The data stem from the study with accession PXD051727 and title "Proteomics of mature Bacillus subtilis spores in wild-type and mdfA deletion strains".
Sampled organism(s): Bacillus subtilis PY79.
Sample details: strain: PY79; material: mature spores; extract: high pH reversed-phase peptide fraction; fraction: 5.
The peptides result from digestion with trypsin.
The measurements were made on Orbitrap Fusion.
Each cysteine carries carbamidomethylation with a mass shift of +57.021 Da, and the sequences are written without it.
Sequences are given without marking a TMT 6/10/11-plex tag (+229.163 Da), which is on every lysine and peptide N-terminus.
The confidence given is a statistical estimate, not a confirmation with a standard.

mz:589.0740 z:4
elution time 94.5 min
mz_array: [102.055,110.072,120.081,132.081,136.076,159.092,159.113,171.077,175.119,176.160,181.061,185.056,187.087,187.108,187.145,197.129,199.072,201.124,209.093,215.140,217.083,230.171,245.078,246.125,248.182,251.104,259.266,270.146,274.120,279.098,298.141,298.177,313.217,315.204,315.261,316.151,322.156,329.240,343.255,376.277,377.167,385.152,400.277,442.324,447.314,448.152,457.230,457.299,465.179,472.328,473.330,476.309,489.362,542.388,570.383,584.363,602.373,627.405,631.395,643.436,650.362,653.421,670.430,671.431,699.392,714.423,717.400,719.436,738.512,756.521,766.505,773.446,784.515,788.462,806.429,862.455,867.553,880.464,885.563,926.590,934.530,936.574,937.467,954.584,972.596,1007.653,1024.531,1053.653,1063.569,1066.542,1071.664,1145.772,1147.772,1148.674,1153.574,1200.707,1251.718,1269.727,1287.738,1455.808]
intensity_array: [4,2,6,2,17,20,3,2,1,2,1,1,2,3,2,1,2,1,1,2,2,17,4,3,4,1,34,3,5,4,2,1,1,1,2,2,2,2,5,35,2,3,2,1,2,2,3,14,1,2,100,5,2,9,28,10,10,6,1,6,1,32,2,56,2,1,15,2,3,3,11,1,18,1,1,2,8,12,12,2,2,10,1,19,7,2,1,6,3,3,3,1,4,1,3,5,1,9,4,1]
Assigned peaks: 102.06: imm. E | 136.08: imm. Y | 159.09: imm. W | 159.11: internal-SV-CO | 187.11: internal-SV | 187.15: internal-LT-CO | 197.13: internal-LT-H2O | 199.07: internal-ES-H2O | 215.14: internal-LT | 217.08: internal-ES | 230.17: whole tag | 245.08: internal-DE | 246.13: internal-SW-CO | 251.10: internal-YD-CO | 274.12: internal-SW | 279.10: internal-YD | 298.14: internal-SVE-H2O | 315.26: a1 | 316.15: internal-SVE | 343.26: b1 | 376.28: y1 | 400.28: b2 | 457.30: b3 | 465.18: internal-WYD | 473.33: y2 | 542.39: a4 | 570.38: b4 | 584.36: y3-H2O | 602.37: y3 | 643.44: a5 | 653.42: b5-H2O | 671.43: b5 | 699.39: y4-H2O | 717.40: y4 | 756.52: a6 | 766.51: b6-H2O | 784.52: b6 | 862.46: y5-H2O | 867.55: b7-H2O | 880.46: y5 | 885.56: b7 | 954.58: b8-H2O | 972.60: b8 | 1053.65: b9-H2O | 1066.54: y6 | 1071.66: b9 | 1153.57: y7 | 1200.71: b10 | 1269.73: b11-H2O | 1287.74: b11 | 1455.81: b12-H2O
Rank 1: LGGLTITSVESWYDEPK (prob. 99%)
Formula: C102[13C]8H171N21[15N]2O33
Theoretical neutral mass: 2352.2619 Da
Explained intensity: 79%
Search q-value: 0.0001
Protein: Coproporphyrin III ferrochelatase (cpfC, P32396)
Residues: 136-152
Neutral mass: 2352.267 Da